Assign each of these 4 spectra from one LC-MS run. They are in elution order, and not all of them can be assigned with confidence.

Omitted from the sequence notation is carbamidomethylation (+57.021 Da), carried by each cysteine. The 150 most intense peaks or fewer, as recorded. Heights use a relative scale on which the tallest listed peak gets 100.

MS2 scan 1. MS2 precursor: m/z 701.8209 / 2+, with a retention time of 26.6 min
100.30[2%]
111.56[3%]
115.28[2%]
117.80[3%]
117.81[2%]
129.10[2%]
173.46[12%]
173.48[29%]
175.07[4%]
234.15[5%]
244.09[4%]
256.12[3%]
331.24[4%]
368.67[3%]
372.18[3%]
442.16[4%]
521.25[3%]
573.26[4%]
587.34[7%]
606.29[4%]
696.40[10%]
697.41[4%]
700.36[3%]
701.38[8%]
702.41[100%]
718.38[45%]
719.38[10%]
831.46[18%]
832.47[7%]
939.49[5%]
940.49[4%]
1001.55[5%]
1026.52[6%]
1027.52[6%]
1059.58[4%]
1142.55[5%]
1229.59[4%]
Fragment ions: y2 at 234.15; y6 at 696.40; y8 at 939.49; y9 at 1026.52; b2 at 175.07; y1-H2O at 129.10; y11-NH3 2+ at 606.29; b3-H2O at 244.09; y8 M+1 at 940.49
Suggested sequence: SSSDSNETTFLSK
Est. probability: 90%
Could also be: none found
Error: +0.9 ppm; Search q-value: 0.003; Source protein: GTPase activating protein (SJAG_03268, B6K3S7); Taxon: Schizosaccharomyces japonicus

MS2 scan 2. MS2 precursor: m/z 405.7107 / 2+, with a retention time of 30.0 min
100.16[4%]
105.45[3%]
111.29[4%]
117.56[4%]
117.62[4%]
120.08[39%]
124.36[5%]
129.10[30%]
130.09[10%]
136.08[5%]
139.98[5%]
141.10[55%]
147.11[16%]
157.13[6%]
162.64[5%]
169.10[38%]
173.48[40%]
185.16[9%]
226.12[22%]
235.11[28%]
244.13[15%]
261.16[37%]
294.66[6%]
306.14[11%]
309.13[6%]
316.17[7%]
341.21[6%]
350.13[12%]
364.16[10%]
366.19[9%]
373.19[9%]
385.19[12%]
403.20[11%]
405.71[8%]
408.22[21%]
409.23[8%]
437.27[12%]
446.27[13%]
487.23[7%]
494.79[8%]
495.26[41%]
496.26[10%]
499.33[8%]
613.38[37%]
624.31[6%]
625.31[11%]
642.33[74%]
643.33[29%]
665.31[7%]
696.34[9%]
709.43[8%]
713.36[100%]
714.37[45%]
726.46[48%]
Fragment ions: y1 at 147.11; y2 at 261.16; y3 at 408.22; y4 at 495.26; y5 at 642.33; y6 at 713.36; b2 at 169.10; b3 at 316.17; b4 at 403.20; y1-H2O at 129.10; y1-NH3 at 130.09; y2-NH3 at 244.13; y5-H2O at 624.31; b4-H2O at 385.19; a2 at 141.10; precursor 2+ at 405.71; internal FS at 235.11; internal AFS at 306.14; imm. F at 120.08; y3 M+1 at 409.23; y4 M+1 at 496.26; y5 M+1 at 643.33; y6 M+1 at 714.37
Suggested sequence: PAFSFNK
Est. probability: 99%
Could also be: none found
Error: -0.4 ppm; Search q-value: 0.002; Source protein: Nucleoporin Nup61 (nup61, B6K6F2); Taxon: Schizosaccharomyces japonicus

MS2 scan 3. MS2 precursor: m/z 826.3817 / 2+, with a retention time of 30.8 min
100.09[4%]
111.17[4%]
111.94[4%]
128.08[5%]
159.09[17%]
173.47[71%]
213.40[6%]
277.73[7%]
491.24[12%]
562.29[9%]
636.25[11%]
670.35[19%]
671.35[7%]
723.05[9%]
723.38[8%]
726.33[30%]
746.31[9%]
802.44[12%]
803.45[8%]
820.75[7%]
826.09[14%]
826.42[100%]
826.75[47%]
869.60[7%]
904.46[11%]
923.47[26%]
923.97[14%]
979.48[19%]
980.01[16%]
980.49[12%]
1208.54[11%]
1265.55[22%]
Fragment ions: y4 at 491.24; y5 at 562.29; y9 at 979.48; y11 at 1208.54; y12 at 1265.55; y13 2+ at 726.33; imm. W at 159.09; y9 M+1 at 980.49
Suggested sequence: SLWGNN(deam)STTQATENK
Est. probability: 45%
Could also be: SLWGN(deam)NSTTQATENK, 45%
Localization is not certain.
Source protein: GTPase activating protein (SJAG_03268, B6K3S7); Taxon: Schizosaccharomyces japonicus

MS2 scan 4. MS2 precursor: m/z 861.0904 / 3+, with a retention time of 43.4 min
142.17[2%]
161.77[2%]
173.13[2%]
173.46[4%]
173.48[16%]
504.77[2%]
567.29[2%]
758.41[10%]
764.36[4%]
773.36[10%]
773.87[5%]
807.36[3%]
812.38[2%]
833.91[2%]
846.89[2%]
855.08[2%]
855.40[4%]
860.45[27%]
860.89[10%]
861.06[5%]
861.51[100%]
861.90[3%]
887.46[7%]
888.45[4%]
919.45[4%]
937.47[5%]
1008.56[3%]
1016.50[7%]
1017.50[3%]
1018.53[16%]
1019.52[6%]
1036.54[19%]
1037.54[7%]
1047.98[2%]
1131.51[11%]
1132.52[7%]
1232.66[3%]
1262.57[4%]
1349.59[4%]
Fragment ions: y6 at 758.41; y7 at 887.46; y8 at 1016.50; y10 at 1262.57; y11 at 1349.59; y13 2+ at 773.36; b9 at 937.47; b10 at 1036.54; b12 at 1232.66; y13-H2O 2+ at 764.36; b9-H2O at 919.45; b10-H2O at 1018.53; a2 at 173.13; y13 2+ M+1 at 773.87; y7 M+1 at 888.45; y8 M+1 at 1017.50; b10 M+1 at 1037.54
Suggested sequence: TVGNIVHESVPVSMDEENNELIR
Est. probability: 90%
Could also be: none found
Error: +0.2 ppm; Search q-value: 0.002; Source protein: Serine--tRNA ligase, cytoplasmic (srs1, B6K7P5); Taxon: Schizosaccharomyces japonicus

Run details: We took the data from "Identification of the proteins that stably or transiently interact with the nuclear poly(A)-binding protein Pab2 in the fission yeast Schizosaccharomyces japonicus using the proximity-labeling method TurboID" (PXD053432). The sample was taken from Schizosaccharomyces japonicus. Peptides were generated by digestion with trypsin. The mass spectrometer used was Orbitrap Fusion, with HCD as the fragmentation method.